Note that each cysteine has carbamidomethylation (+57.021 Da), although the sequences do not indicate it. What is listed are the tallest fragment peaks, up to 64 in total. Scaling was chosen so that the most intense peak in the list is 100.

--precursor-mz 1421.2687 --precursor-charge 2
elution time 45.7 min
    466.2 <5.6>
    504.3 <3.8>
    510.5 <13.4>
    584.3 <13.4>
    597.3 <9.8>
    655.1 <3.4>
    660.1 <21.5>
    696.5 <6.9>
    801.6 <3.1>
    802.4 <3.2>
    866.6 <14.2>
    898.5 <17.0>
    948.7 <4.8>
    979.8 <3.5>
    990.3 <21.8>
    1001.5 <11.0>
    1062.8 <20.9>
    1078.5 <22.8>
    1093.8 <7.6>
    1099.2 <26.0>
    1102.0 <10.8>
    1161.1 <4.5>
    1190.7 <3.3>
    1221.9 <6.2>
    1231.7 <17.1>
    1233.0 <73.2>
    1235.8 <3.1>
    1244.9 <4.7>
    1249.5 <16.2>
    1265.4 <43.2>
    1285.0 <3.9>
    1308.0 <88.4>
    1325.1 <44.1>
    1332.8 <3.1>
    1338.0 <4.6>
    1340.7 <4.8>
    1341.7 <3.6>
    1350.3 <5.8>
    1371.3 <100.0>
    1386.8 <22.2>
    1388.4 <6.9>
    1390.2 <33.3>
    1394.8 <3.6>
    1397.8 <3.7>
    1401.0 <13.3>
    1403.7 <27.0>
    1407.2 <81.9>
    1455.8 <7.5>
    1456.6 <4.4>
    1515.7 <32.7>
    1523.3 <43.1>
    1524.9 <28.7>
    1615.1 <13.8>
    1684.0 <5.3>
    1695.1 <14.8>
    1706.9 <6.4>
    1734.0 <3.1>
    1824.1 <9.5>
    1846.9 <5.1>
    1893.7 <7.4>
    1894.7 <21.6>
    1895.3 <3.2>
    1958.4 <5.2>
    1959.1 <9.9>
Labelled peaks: 597.3 is y5; 696.5 is y6; 866.6 is y8; 979.8 is y9; 1221.9 is y11; 1684.0 is y15; 1062.8 is y19^2; 1244.9 is y23^2; 948.7 is b10; 1332.8 is y12-H2O; 1235.8 is y23-H2O^2; 504.3 is b6-H2O; 801.6 is b9-H2O; 802.4 is b9-NH3; 1959.1 is b19-NH3; 1403.7 is b14-NH3 or y13-H2O
Sequences that fit: {"QGPAPAPVTEPLFDAEELIGIVPPDLR": 0.90}
Mods: none | Elemental formula: C130H205N31O40 | Calculated mass: 2840.4960 Da | Precursor error: +9.4 ppm | Share of listed intensity explained: 12% | Backbone bonds with an ion: 9 of 26 | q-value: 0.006 | Source protein: Probable biotin-dependent acyl-coenzyme A carboxylase beta2 subunit (accD2, O86318) | Taxon: Mycobacterium tuberculosis | Neutral mass: 2840.523 Da | Residues whose order the peaks leave open: Q1-A4, P5-V8, T9-E10, P11-L12, F13-E16, E17-L18, G20-I21, P23-R27

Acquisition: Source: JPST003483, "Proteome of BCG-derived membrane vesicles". The sample analysed here came from Mycobacterium tuberculosis variant bovis BCG. Digest: trypsin. Source instrument: LTQ Orbitrap Velos Pro. Fragments were measured at unit resolution, so match them within 0.5 m/z.